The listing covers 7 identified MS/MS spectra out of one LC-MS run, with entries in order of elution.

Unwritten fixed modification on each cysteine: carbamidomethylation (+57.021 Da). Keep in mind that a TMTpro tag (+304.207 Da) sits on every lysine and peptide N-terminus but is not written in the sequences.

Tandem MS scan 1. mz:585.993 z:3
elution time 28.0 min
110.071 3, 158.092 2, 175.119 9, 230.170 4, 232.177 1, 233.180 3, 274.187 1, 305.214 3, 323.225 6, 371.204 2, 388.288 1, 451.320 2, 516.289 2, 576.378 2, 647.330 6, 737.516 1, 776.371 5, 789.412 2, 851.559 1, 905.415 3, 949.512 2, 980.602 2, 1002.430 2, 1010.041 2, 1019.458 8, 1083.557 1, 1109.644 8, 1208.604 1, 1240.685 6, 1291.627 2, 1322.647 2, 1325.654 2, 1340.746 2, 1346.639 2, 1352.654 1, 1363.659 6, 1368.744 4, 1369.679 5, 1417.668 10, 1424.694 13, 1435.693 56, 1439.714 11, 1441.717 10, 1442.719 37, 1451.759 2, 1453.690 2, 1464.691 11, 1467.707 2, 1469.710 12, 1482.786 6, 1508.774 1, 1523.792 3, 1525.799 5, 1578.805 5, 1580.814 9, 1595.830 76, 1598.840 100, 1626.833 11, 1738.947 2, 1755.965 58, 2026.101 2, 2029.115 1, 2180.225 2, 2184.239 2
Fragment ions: 1755.965 [p]; 175.119 [y1]; 1109.644 [b4]; 1019.458 [y8]; 647.330 [y5]; 1482.786 [b7]; 1240.685 [b5]; 776.371 [y6]; 1368.744 [b6]; 305.214 [intact tag]; 905.415 [y7]; 980.602 [b3]; 1002.430 [y8-NH3]; 371.204 [y3-NH3]; 158.092 [y1-NH3]; 516.289 [y4]; 1340.746 [a6]; 737.516 [b1]; 851.559 [b2]; 274.187 [y2]
Shortlist:
- KNEEMQNVR, probability 0.90

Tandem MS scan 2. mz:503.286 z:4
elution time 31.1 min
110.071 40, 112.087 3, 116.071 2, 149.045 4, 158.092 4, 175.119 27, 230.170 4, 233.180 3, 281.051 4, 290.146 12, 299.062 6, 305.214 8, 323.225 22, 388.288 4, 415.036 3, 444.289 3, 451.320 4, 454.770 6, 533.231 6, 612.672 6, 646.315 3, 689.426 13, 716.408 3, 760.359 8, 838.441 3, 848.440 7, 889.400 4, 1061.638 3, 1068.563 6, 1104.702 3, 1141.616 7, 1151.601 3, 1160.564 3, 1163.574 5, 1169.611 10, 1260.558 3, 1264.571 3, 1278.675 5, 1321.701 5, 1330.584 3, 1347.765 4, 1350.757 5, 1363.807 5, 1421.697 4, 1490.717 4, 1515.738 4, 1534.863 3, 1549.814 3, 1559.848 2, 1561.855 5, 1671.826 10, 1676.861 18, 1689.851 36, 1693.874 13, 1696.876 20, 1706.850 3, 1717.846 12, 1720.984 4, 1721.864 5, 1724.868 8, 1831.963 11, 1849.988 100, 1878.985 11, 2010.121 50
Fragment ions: 2010.121 [p]; 175.119 [y1]; 689.426 [b3]; 290.146 [y2]; 305.214 [intact tag]; 760.359 [y6]; 612.672 [b10+++]; 533.231 [y4]; 1321.701 [y8]; 1720.984 [b9]; 158.092 [y1-NH3]; 889.400 [y7]; 646.315 [y5]; 1104.702 [b4-NH3]; 112.087 [imm(R-NH3)]; 1549.814 [y10]
Shortlist:
- RLDKENLNEDR, probability 0.99

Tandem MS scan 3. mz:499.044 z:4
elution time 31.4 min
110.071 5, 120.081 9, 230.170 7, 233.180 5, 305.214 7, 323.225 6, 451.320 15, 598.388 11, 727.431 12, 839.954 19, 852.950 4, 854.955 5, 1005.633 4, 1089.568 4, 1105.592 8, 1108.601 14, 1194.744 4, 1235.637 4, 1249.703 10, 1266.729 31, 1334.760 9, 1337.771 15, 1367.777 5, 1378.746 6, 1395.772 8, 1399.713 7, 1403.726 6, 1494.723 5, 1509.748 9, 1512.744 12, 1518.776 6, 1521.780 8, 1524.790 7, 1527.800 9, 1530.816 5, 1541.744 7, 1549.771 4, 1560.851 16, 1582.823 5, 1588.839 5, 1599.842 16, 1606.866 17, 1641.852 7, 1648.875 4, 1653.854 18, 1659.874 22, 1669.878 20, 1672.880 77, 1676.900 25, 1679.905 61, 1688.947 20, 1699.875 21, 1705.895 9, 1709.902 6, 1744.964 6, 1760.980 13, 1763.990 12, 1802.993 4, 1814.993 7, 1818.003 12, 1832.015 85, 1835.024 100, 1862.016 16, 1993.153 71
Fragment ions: 1993.153 [p]; 1266.729 [b5]; 451.320 [y1]; 727.431 [y3]; 598.388 [y2]; 1249.703 [b5-NH3]; 120.081 [imm(F)]; 1395.772 [b6]; 305.214 [intact tag]; 1378.746 [b6-NH3]; 1367.777 [a6]; 1005.633 [b3-NH3]
Shortlist:
- KEREDEFK, probability 0.90

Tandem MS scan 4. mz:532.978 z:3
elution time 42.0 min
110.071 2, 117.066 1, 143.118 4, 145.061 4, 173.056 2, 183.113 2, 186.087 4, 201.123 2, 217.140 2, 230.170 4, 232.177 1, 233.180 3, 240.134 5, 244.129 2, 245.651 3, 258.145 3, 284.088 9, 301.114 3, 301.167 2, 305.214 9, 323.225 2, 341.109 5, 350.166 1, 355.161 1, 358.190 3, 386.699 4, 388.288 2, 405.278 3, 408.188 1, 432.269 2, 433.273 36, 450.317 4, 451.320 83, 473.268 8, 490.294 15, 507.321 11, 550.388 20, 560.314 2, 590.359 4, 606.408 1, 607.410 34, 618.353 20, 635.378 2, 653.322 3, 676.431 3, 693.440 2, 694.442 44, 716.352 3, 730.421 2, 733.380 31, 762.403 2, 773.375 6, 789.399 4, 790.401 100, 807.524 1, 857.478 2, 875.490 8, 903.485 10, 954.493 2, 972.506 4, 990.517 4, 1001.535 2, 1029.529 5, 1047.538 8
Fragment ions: 790.401 [b5]; 451.320 [y1]; 694.442 [y4]; 433.273 [b1]; 607.410 [y3]; 733.380 [b4]; 550.388 [y2]; 618.353 [b3]; 490.294 [b2]; 903.485 [b6]; 305.214 [intact tag]; 473.268 [b2-NH3]; 875.490 [a6]; 1047.538 [b8]; 773.375 [b5-NH3]; 1029.529 [b8-H2O]; 240.134 [internal GLS-H2O]; 972.506 [b7-H2O]; 186.087 [internal GQ]; 590.359 [a3]; 145.061 [internal SG]; 990.517 [b7]; 716.352 [b4-NH3]; 405.278 [a1]; 301.114 [internal GQD]; 676.431 [y4-H2O]; 258.145 [internal GLS]; 173.056 [internal DG]; 201.123 [internal LS]; 244.129 [internal SGV]; 762.403 [a5]; 183.113 [internal LS-H2O]; 807.524 [y5]; 117.066 [internal SG-CO]
Shortlist:
- QGQDGLSGVK, probability 0.99

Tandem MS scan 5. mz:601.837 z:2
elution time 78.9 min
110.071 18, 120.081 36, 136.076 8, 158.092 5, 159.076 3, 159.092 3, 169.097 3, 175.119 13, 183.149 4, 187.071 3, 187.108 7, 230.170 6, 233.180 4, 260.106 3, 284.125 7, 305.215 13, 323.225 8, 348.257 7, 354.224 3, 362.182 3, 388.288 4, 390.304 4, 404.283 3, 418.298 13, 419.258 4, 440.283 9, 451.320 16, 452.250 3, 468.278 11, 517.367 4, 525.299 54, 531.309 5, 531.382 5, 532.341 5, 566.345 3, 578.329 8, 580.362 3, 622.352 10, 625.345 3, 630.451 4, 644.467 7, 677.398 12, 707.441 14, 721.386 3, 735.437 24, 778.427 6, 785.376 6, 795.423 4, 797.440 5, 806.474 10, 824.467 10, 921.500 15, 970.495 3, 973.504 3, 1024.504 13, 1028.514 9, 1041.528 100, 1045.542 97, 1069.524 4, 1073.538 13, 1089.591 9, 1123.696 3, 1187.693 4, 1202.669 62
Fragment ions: 1202.669 [p]; 120.081 [imm(F)]; 305.215 [intact tag]; 175.119 [y1]; 418.298 [b1]; 677.398 [b3]; 824.467 [b4]; 578.329 [b2]; 785.376 [y6]; 158.092 [y1-NH3]; 390.304 [a1]; 362.182 [y3-NH3]; 625.345 [y5]
Shortlist:
- LCVFFGR, probability 0.90

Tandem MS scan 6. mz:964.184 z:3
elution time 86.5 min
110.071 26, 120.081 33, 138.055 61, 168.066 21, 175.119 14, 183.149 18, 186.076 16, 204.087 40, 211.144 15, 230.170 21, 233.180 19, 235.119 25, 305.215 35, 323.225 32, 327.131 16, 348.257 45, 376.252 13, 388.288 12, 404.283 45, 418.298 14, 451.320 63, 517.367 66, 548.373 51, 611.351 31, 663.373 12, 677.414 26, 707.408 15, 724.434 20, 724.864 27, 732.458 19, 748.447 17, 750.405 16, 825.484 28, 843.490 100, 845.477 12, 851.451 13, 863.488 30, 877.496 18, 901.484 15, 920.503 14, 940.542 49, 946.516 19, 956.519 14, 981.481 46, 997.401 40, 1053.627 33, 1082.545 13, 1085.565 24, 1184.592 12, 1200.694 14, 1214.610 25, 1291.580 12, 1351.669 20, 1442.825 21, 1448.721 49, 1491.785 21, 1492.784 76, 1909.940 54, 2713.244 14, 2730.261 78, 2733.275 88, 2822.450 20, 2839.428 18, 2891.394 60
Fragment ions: 843.490 [b5]; 517.367 [b2]; 451.320 [y1]; 940.542 [b6]; 1448.721 [y9]; 404.283 [b1]; 305.215 [intact tag]; 120.081 [imm(F)]; 1053.627 [b7]; 611.351 [y2]; 825.484 [y4]; 724.864 [y9++]; 110.071 [imm(H)]; 1214.610 [y7]; 1085.565 [y6]; 1442.825 [b10]; 1351.669 [y8]; 724.434 [y3]; 327.131 [internal PND]; 707.408 [y3-NH3]; 956.519 [y5]; 1200.694 [b8]
Shortlist:
- VLPNDPLFLEPHEEMTLCK, probability 0.99

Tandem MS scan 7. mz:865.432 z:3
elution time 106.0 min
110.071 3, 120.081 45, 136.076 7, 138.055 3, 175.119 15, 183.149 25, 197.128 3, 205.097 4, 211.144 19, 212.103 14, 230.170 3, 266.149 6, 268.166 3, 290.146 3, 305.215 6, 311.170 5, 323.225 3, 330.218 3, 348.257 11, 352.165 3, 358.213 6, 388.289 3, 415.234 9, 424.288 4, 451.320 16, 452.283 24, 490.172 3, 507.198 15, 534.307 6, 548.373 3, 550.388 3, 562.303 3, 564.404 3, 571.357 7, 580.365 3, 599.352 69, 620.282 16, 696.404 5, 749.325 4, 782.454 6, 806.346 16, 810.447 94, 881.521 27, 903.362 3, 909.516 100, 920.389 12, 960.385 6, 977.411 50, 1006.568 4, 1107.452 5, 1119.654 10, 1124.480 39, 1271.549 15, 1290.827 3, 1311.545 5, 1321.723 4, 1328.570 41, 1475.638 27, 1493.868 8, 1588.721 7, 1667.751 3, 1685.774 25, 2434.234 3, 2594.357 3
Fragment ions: 909.516 [b5]; 810.447 [b4]; 599.352 [b2]; 977.411 [y9]; 120.081 [imm(F)]; 1328.570 [y12]; 1124.480 [y10]; 881.521 [a5]; 1475.638 [y13]; 183.149 [internal PL-CO]; 1685.774 [y15]; 452.283 [b1]; 211.144 [internal PL]; 620.282 [y5]; 806.346 [y7]; 507.198 [y4]; 175.119 [y1]; 1271.549 [y11]; 212.103 [internal PN]; 920.389 [y8]; 1119.654 [b7]; 415.234 [internal PLFG]; 1588.721 [y14]; 571.357 [a2]; 960.385 [y9-NH3]; 782.454 [a4]; 358.213 [internal PLF]; 305.215 [intact tag]; 1311.545 [y12-NH3]; 1107.452 [y10-NH3]; 311.170 [internal PNV]; 696.404 [b3]; 1006.568 [b6]; 749.325 [y6]; 205.097 [internal FG]; 424.288 [a1]; 562.303 [internal PLFGF]; 352.165 [internal FGF]; 1667.751 [y15-H2O]; 490.172 [y4-NH3]; 903.362 [y8-NH3]; 197.128 [internal VP]; 290.146 [y2]
Shortlist:
- FFPNVPLFGFFGNGEIGCDR, probability 0.99

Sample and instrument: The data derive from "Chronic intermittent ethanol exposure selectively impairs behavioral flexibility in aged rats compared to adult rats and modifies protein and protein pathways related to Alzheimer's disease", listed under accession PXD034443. The sample is from Rattus norvegicus. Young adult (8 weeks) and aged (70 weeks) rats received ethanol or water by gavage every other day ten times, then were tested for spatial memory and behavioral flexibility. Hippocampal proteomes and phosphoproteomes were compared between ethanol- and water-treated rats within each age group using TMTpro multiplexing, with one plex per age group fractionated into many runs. Conditions of this sample: material: hippocampus; time: aged (70 weeks old at start); tmt mix: ethanol gavage and water gavage rats; fraction: 1. Protein digestion was performed with trypsin. Instrument: Q Exactive HF.